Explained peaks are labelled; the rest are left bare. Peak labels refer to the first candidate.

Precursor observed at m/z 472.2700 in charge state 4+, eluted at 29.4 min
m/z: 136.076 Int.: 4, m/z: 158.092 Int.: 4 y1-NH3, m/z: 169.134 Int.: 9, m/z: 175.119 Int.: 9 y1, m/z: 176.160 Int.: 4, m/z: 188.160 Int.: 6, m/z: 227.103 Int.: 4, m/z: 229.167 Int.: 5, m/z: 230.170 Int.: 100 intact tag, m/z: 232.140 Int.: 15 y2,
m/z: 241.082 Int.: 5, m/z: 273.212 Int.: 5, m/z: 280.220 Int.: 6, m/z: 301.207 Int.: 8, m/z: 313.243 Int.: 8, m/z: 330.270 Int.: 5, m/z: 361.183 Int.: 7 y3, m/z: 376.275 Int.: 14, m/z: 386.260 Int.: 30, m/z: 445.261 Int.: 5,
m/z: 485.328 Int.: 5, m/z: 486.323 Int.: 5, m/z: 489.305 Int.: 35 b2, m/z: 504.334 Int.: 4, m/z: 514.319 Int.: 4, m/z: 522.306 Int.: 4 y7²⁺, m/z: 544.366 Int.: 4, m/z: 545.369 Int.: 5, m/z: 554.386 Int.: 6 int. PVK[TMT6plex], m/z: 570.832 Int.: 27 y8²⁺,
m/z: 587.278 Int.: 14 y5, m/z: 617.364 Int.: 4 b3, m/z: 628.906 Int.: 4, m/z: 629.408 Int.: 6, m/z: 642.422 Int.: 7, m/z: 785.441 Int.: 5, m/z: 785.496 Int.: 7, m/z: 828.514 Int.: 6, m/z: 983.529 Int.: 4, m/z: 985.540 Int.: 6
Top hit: MK[TMT6plex]QEPVK[TMT6plex]PEEGR
Match probability: 0.99
Explained intensity: 54% | Bonds covered: 8 of 11

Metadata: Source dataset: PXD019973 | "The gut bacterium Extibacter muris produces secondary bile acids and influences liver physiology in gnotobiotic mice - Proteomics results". The sample under study is from Mus musculus. Conditions of this sample: material: liver. The proteins underwent trypsin digestion. Instrument: Q Exactive HF.